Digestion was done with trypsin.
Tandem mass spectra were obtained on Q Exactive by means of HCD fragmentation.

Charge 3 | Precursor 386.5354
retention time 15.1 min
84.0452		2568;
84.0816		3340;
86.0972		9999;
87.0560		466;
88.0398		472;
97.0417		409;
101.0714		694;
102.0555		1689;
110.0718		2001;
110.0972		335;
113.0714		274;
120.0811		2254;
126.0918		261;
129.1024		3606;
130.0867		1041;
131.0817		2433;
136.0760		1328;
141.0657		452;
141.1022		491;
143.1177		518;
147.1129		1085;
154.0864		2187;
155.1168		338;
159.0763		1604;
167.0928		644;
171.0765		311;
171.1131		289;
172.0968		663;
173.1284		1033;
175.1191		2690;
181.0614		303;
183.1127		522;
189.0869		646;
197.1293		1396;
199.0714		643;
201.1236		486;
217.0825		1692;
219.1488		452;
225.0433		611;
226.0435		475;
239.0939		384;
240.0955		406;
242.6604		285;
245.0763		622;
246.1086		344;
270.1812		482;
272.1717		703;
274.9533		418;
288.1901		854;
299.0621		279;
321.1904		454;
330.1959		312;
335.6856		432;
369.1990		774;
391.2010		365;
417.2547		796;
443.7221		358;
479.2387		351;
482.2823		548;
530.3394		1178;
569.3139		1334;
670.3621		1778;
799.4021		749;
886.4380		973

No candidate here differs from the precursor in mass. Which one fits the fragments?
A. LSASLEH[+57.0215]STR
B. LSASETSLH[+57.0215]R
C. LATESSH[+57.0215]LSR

Candidate B, LSASETSLH[+57.0215]R.

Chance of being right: 90%
Assignments:
- immonium E-H2O, 84.0452
- immonium L/I, 86.0972
- immonium E, 102.0555
- immonium H, 110.0718
- a2, 173.1284
- y1, 175.1191
- b2-H2O, 183.1127
- b2, 201.1236
- SAS internal, 246.1086
- y5++, 335.6856
- y2, 369.1990
- y6-H2O++, 391.2010
- y7++, 443.7221
- y8++, 479.2387
- y3, 482.2823
- y4, 569.3139
- y5, 670.3621
- y6, 799.4021
- y7, 886.4380